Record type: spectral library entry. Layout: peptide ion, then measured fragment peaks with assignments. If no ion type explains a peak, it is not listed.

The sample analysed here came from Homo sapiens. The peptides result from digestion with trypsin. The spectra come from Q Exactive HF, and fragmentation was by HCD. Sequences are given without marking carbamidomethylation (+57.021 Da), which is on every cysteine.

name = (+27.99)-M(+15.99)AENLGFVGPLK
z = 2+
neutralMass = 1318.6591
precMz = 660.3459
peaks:
(102.056,36) Imm-E
(120.082,100) Imm-F
(129.103,47) y1-H2O
(130.087,21) y1-NH3
(147.114,48) y1
(176.039,51) b1
(247.074,41) b2
(357.253,23) y3
(414.276,65) y4
(603.240,25) b5
(717.428,66) y7
(944.558,36) y9
How sure: strong